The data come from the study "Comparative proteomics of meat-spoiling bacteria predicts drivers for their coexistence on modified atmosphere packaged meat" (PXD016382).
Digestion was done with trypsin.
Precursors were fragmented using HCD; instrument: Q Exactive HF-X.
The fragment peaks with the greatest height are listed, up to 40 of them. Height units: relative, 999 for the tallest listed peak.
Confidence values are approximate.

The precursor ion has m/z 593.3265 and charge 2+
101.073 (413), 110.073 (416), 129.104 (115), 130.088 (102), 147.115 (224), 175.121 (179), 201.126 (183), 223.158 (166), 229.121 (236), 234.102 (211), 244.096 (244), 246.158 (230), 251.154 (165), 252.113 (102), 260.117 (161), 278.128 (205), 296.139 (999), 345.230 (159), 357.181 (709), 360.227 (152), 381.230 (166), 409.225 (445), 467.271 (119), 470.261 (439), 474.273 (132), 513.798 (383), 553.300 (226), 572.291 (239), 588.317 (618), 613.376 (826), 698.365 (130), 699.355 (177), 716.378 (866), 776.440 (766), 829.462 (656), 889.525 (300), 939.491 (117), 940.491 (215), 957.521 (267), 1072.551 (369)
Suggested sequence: IDQLQNEVAR (very likely, 90%)
Mods: none; Formula: C49H84N16O18; Precursor mass error: +19.8 ppm; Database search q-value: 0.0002; Neutral mass: 1184.638 Da
What each peak is: y1 at 175.121, y2 at 246.158, y3 at 345.230, y4 at 474.273, y5 at 588.317, y6 at 716.378, y7 at 829.462, y8 at 957.521, y9 at 1072.551, b2 at 229.121, b3 at 357.181, b8 at 940.491, y6-H2O at 698.365, y6-NH3 at 699.355, a2 at 201.126, int. DQ at 244.096, imm Q at 101.073
Likely co-fragmented peptide: GTHIYPGVNVK (2+, m/z 592.83): y1 at 147.115, b3 at 296.139, y3 at 360.227, b4 at 409.225, b5 at 572.291, y6 at 613.376, y7 at 776.440, y8 at 889.525